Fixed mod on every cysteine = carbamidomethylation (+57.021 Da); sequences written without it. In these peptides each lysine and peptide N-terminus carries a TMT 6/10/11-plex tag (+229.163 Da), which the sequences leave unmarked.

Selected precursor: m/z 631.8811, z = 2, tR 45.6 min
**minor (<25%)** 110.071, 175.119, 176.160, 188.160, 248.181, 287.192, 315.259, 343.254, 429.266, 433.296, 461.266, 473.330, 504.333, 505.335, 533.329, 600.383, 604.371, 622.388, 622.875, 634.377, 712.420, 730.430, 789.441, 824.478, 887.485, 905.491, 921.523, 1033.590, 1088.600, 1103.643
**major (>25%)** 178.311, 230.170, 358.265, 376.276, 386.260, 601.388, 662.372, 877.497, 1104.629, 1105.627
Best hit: GVFEPQK
Probability correct: 99%
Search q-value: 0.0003
Precursor neutral mass: 1261.748 Da
Order not shown by the fragments: none
Peak identities: 230.170: tag ion, 287.192: b1, 358.265: a2, 376.276: y1, 386.260: b2, 504.333: y2, 505.335: a3, 533.329: b3, 601.388: y3, 622.875: parent-H2O 2+, 634.377: a4, 662.372: b4, 712.420: y4-H2O, 730.430: y4, 877.497: y5, 887.485: b6

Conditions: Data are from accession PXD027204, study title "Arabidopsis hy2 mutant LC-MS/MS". Organism(s): Arabidopsis thaliana. Seedlings lysed in urea/SDS buffer, FASP digestion, TMT6 labelling, offline pre-fractionation on Ultimate 3000, nano-LC-MS/MS on Orbitrap Fusion Lumos with EASY-nLC; Proteome Discoverer 2.1 and Scaffold Q+. The sample: strain: Col-4; material: seedlings; genotype: wild type; medium: half-strength Murashige and Skoog, 1% sucrose, agar; fraction: 5. The proteins underwent trypsin digestion. Acquired on Orbitrap Fusion Lumos with HCD.